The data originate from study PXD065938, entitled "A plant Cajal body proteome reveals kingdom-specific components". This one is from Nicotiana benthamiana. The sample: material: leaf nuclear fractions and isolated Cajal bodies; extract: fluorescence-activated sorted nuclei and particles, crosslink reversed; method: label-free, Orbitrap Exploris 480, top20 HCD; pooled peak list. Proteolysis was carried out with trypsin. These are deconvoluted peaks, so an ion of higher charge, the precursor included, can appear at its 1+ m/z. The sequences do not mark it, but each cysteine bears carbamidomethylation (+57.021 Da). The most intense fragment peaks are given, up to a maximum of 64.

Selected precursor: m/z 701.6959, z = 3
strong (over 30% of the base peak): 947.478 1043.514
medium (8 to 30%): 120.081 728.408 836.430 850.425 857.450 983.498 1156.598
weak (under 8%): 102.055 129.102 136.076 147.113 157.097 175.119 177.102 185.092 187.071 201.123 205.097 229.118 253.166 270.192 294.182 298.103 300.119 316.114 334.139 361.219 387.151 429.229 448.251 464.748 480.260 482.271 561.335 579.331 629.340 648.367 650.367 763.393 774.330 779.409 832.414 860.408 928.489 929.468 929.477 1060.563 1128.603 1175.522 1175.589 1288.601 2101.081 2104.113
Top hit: LRPDFVEADLPSDSLSSVR [near certain, 99%]
PTMs: none
Calculated mass: 2102.0644 Da
Intensity explained: 83%
Explained peaks: 102.055 (Imm-E), 120.081 (Imm-F), 157.097 (PS-CO internal), 175.119 (y1), 185.092 (PS internal), 187.071 (AD internal), 201.123 (SL internal), 229.118 (VE internal), 253.166 (b2-NH3), 270.192 (b2), 298.103 (EAD-H2O internal), 300.119 (PSD internal), 316.114 (EAD internal), 361.219 (y3), 387.151 (PSDS internal), 429.229 (b7(2+)), 448.251 (y4), 464.748 (b8(2+)), 482.271 (b4), 561.335 (y5), 629.340 (b5), 648.367 (y6), 728.408 (b6), 763.393 (y7), 832.414 (y8-H2O), 850.425 (y8), 857.450 (b7), 860.408 (y16-NH3(2+)), 928.489 (b8), 929.468 (y9-H2O), 947.478 (y9), 1043.514 (b9), 1060.563 (y10), 1128.603 (a10), 1156.598 (b10), 1175.589 (y11)